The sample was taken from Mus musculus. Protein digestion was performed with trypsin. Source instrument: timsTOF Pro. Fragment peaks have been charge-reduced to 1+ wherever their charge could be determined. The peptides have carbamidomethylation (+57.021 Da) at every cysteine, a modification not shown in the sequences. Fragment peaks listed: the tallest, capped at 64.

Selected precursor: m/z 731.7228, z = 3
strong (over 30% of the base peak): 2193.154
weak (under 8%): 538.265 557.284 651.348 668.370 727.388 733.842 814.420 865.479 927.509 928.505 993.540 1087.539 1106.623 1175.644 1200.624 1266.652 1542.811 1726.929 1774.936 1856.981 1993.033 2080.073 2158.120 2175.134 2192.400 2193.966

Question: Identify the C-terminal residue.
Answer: The residue is lysine (K).

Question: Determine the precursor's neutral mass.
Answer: Neutral mass = 3 × (m/z − 1.00728) = 2192.147 Da.

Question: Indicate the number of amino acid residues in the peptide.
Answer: The peptide is 18 residues long.

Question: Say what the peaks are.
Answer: y4 (557.284), y6 +GL (727.388), y7 +S (814.420), y8 +L (927.509), y9 +C (1087.539), y10 +I (1200.624), y12 +K[+86.0368]Q (1542.811), y14 +AL (1726.929), y16 +HE (1993.033), y17 +S (2080.073), b5 (538.265), b6 +L (651.348), b7 +K[+86.0368] (865.479), b8 +Q (993.540), b9 +I (1106.623), b10 +C (1266.652), precursor (2193.154)

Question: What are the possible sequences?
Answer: LSHEALK[+86.0368]QICLSGLHSWK
Match probability: 0.90
Could also be: nothing close

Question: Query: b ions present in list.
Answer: b5, b6, b7, b8, b9 and b10.